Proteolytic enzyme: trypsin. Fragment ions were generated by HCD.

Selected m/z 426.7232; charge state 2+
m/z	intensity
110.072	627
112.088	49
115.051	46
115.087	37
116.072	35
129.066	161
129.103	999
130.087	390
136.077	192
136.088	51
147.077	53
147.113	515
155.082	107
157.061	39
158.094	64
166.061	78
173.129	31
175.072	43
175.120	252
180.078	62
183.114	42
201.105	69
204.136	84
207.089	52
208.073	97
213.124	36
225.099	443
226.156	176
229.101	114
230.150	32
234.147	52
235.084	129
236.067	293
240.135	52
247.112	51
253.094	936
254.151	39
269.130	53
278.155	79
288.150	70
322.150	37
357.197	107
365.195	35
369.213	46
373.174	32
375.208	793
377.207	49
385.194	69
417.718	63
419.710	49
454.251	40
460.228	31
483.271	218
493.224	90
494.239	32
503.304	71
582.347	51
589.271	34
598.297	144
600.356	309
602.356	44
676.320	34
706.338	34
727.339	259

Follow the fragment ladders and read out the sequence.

Precursor m/z 426.7232, charge 2+, neutral mass 851.432 Da.

The y-ion series, read from the C-terminus, with a start of 19.018 (water plus a proton):
y1 147.113: +128.095 = K
y2 278.155: +131.042 = M
y3 375.208: +97.053 = P
y4 503.304: +128.096 = K
y5 600.356: +97.052 = P
Final y -> MH+: 252.08 = a gap that fits D + H (order open)

b fragments, read from the N-terminus, starting with one proton (1.007):
b2 253.094: +252.087 = a gap that fits D + H (order open)
b 706.338: +453.244 = an open gap
MH+ less water exceeds the last b ion by 128.09, corresponding to K

Partial sequence: <252.087>PKPMK.

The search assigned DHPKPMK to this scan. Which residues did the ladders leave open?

DH weighs 252.086, for the gap of 252.087.
The whole peptide comes to 851.432 Da, against 851.432 measured.

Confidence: almost certain, 99%
Annotated peaks: 110.072 = imm H | 129.103 = y1-H2O | 130.087 = y1-NH3 | 147.113 = y1 | 201.105 = int PM-CO | 225.099 = a2 | 226.156 = int PK | 229.101 = int PM | 235.084 = b2-H2O | 253.094 = b2 | 278.155 = y2 | 288.150 = b5++ | 322.150 = a3 | 357.197 = y3-H2O | 369.213 = y6++ | 375.208 = y3 | 417.718 = parent-H2O++ | 454.251 = int PKPM | 460.228 = b4-H2O | 503.304 = y4 | 600.356 = y5 | 706.338 = b6